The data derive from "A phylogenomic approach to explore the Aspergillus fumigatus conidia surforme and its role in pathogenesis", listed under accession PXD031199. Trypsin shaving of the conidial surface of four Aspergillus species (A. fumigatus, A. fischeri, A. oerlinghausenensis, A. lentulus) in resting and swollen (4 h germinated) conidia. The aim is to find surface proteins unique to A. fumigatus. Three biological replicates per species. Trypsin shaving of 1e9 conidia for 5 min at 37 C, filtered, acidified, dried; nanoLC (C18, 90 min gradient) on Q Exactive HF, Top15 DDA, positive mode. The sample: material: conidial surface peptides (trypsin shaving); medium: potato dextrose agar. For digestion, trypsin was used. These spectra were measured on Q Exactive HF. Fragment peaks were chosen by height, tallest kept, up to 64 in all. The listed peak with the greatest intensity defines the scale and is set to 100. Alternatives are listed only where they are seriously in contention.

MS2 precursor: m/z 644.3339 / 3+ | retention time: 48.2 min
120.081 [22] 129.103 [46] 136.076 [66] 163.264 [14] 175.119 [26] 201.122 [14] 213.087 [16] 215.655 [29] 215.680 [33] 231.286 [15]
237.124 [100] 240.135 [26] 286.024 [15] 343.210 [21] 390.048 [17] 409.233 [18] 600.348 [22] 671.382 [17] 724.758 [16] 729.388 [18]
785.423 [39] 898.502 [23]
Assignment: TYPDGLEKELGGASAVPAR 0.90
PTMs: none; Formula: C84H135N23O29; Mass error: +0.1 ppm; Intensity explained: 54%; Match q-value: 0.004; Source protein: NADH dehydrogenase [ubiquinone] 1 beta subcomplex subunit 8, mitochondrial (ALT_2922, A0AAN4T957); Location: 195-213; Precursor neutral mass: 1929.980 Da; Residues the ladder does not order: T1-E9, S14-V16, P17-A18
Fragment assignments: 136.076 Y immonium, 175.119 y1, 213.087 PD internal, 237.124 a2, 343.210 y3, 600.348 y6, 671.382 y7, 785.423 y9, 898.502 y10